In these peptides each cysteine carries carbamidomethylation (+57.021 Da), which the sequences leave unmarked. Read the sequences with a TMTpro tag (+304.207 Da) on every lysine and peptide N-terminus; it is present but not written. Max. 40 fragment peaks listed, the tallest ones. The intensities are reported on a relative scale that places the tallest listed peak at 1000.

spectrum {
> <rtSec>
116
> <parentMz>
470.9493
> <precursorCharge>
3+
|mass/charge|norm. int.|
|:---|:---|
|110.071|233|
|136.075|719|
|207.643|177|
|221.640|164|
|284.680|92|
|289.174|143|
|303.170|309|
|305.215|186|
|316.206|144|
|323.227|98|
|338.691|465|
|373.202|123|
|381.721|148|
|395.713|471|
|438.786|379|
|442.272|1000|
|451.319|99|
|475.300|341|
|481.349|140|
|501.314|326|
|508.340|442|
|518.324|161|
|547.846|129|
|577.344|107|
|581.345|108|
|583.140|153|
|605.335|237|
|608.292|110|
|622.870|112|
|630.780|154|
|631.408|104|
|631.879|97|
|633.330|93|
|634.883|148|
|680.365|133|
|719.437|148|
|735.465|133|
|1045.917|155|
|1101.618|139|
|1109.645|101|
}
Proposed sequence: HYANIGK (99%)
PTMs: only the fixed ones
Formula: C52[13C]14H105N13[15N]4O16
Theoretical neutral mass: 1409.8276 Da
Bonds covered: 6 of 6
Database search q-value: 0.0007
Residues the ladder does not order: none
Explained peaks:
ion	m/z
y1	451.319
y2	508.340
y4	735.465
b1	442.272
b1++	221.640
b2	605.335
b2++	303.170
b3++	338.691
b4++	395.713
a2	577.344
immonium H	110.071
immonium Y	136.075
whole tag	305.215

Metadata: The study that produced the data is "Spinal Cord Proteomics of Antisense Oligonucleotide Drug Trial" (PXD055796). Organism(s): Homo sapiens. Recorded for this sample: run type: fraction series; material: spinal cord tissue; extract: high-pH reversed-phase peptide fraction; fraction: 06. The protein sample was treated with trypsin for digestion. MS instrument: Orbitrap Astral | fragmentation: HCD.